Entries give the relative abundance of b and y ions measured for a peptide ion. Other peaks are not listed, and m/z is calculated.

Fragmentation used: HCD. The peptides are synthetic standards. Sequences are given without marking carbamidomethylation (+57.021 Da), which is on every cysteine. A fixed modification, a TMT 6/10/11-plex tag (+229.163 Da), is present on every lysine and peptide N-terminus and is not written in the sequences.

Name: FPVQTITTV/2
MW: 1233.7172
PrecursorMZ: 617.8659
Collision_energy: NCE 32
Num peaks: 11
118.086 6 y1
219.134 47 y2
320.182 16 y3
377.239 29 b1
474.291 18 b2
534.313 5 y5
573.360 65 b3
701.418 76 b4
802.466 100 b5
915.550 51 b6
1016.598 22 b7

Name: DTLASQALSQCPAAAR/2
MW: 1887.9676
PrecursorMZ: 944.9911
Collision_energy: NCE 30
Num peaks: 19
175.119 43 y1
345.197 100 b1
446.245 29 b2
485.283 29 y5
559.329 43 b3
630.366 43 b4
645.314 14 y6
845.457 29 b6
860.404 29 y8
916.494 29 b7
973.488 29 y9
1029.578 29 b8
1044.526 29 y10
1172.584 14 y11
1259.616 29 y12
1330.653 29 y13
1404.699 14 b11
1443.737 14 y14
1544.785 14 y15

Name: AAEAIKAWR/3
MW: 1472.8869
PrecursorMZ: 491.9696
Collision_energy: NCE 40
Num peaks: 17
175.119 100 y1
301.207 25 b1
361.198 13 y2
372.244 22 b2
432.235 9 y3
487.311 27 y6++
501.287 53 b3
521.837 73 b6++
557.355 41 b7++
572.324 67 b4
587.351 19 y8++
650.395 17 b8++
685.408 18 b5
789.493 6 y4
902.577 5 y5
1102.657 5 y7
1173.694 5 y8

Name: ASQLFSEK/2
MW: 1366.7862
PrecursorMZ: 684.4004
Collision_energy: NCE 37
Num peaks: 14
301.207 63 b1
376.276 79 y1
388.239 52 b2
505.318 28 y2
516.298 100 b3
592.350 69 y3
629.382 73 b4
739.419 71 y4
776.450 48 b5
852.503 42 y5
863.482 26 b6
980.561 14 y6
992.525 29 b7
1067.593 38 y7

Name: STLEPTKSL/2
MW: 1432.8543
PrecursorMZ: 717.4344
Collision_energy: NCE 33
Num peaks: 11
317.202 31 b1
418.250 25 b2
531.334 25 b3
576.392 6 y3
608.371 44 b7++
651.887 25 b8++
660.377 100 b4
774.492 94 y5
903.535 19 y6
1016.619 12 y7
1117.667 12 y8

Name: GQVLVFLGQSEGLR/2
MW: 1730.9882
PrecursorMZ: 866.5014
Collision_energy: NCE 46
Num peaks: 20
175.119 55 y1
287.192 48 b1
288.203 5 y2
345.224 35 y3
415.250 100 b2
474.267 5 y4
514.319 71 b3
561.299 5 y5
627.403 65 b4
689.358 1 y6
726.471 36 b5
746.379 7 y7
859.463 4 y8
873.540 12 b6
986.624 2 b7
1006.532 6 y9
1043.645 1 b8
1105.600 4 y10
1218.684 4 y11
1317.753 2 y12

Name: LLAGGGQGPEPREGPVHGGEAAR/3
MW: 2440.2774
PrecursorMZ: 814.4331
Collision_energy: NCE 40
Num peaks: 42
175.119 52 y1
246.156 5 y2
317.193 30 y3
343.254 64 b1
349.172 5 y7++
446.236 2 y4
456.338 40 b2
475.744 4 y10++
503.257 6 y5
527.375 25 b3
540.265 3 y11++
560.279 26 y6
584.397 13 b4
641.418 11 b5
666.842 100 y13++
681.888 4 b12++
697.338 24 y7
698.440 14 b6
746.409 3 b13++
774.920 9 b14++
779.890 4 y15++
796.406 4 y8
808.400 11 y16++
823.447 4 b15++
826.498 24 b7
872.981 23 b16++
883.520 27 b8
893.459 14 y9
900.940 4 y18++
929.451 6 y19++
941.510 6 b17++
950.480 36 y10
957.962 14 y20++
993.480 27 y21++
998.532 2 b19++
1050.022 31 y22++
1063.053 6 b20++
1079.523 20 y11
1098.572 5 b21++
1109.615 23 b10
1134.090 13 b22++
1332.677 7 y13

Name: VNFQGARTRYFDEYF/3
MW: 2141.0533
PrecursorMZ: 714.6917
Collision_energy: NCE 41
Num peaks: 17
166.086 60 y1
329.150 20 y2
329.239 51 b1
443.282 100 b2
501.788 8 b7++
552.312 4 b8++
590.350 29 b3
630.362 2 b9++
684.323 4 y10++
718.409 13 b4
775.430 10 b5
785.428 7 b11++
842.941 5 b12++
846.467 7 b6
907.418 3 y14++
1039.452 2 y7
1140.500 3 y8

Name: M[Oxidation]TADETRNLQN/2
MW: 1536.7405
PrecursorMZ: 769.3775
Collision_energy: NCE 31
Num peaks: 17
261.119 9 y2
377.206 30 b1
478.253 14 b2
525.758 11 b7++
549.290 7 b3
582.779 16 b8++
639.321 11 b9++
644.347 7 y5
664.317 57 b4
703.351 73 b10++
745.395 82 y6
793.360 45 b5
874.438 100 y7
894.408 9 b6
989.465 18 y8
1060.502 89 y9
1161.549 59 y10

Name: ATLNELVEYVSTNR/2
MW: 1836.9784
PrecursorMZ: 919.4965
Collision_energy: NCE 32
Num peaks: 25
175.119 53 y1
289.162 8 y2
301.207 100 b1
390.210 12 y3
402.255 75 b2
477.242 35 y4
515.339 52 b3
576.310 18 y5
629.382 38 b4
739.373 78 y6
758.425 85 b5
868.416 42 y7
871.509 82 b6
967.484 42 y8
970.577 57 b7
1080.568 45 y9
1099.620 82 b8
1209.611 22 y10
1262.683 30 b9
1323.654 48 y11
1361.751 25 b10
1436.738 27 y12
1448.783 7 b11
1537.786 48 y13
1663.874 13 b13